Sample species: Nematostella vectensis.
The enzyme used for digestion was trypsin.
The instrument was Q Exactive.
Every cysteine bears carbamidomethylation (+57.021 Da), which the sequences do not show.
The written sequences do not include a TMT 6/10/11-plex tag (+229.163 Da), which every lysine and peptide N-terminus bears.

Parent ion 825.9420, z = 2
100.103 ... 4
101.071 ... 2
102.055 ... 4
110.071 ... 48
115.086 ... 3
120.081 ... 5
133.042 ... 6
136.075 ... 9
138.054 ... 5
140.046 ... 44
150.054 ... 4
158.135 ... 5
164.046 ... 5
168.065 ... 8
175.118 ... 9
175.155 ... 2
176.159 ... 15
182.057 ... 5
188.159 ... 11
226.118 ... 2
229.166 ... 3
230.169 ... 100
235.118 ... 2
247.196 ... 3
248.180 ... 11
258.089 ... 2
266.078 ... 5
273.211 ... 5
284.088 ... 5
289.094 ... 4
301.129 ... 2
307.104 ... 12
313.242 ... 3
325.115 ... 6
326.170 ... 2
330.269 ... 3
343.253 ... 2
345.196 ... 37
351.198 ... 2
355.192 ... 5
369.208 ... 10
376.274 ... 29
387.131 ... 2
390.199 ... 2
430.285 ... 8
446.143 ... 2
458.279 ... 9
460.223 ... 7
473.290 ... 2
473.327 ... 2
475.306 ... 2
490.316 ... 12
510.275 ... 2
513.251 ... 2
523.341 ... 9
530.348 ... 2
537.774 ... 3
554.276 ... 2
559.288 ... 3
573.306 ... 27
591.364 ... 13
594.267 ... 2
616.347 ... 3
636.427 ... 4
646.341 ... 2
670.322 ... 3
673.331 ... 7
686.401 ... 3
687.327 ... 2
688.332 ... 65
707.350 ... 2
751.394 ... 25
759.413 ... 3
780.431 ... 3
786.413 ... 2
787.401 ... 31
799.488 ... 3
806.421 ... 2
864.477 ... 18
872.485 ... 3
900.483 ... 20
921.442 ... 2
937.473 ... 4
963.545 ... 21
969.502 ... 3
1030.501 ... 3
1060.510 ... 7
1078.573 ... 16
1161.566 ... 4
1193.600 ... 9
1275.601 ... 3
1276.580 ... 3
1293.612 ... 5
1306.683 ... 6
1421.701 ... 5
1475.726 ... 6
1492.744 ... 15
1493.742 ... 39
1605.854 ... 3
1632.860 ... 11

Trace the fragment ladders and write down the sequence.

A neutral mass of 1649.869 Da follows from the precursor at m/z 825.9420 with charge 2+.

y series, reading in from the C-terminus, initial value water plus a proton (19.018):
y1 376.274: +357.256 = K(+229.16)
y2 490.316: +114.042 = N
y3 591.364: +101.048 = T
y4 751.394: +160.030 = C(+57.02)
y5 864.477: +113.083 = L/I
y6 963.545: +99.068 = V
y7 1078.573: +115.028 = D
y8 1193.600: +115.027 = D
y9 1306.683: +113.083 = L/I
Subtract the last y ion from the whole peptide (MH+): 344.19 = D with the terminal +229.16

b series, reading in from the N-terminus, initial value a proton (1.007):
b1 345.196: +344.189 = D with the terminal +229.16
b2 458.279: +113.083 = L/I
b3 573.306: +115.027 = D
b4 688.332: +115.026 = D
b5 787.401: +99.069 = V
b6 900.483: +113.082 = L/I
b7 1060.510: +160.027 = C(+57.02)
b8 1161.566: +101.056 = T
b9 1275.601: +114.035 = N
Subtract the last b ion from the whole peptide (MH+, less water): 357.27 = K(+229.16)

Spectrum assigned to DIDDVICTNK (calc. 1649.870 Da). The ladders do not distinguish L from I.

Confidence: 0.99
Peak identities: 376.274 [y1 +K] | 490.316 [y2 +N] | 591.364 [y3 +T] | 751.394 [y4 +C] | 864.477 [y5 +I] | 963.545 [y6 +V] | 1078.573 [y7 +D] | 1193.600 [y8 +D] | 1306.683 [y9 +I] | 345.196 [b1 +D] | 458.279 [b2 +I] | 573.306 [b3 +D] | 688.332 [b4 +D] | 787.401 [b5 +V] | 900.483 [b6 +I] | 1060.510 [b7 +C] | 1161.566 [b8 +T] | 1275.601 [b9 +N] | 473.290 [y2-NH3] | 670.322 [b4-H2O] | 430.285 [a2] | 872.485 [a6] | 133.042 [imm(C(cam))] | 230.169 [tag ion]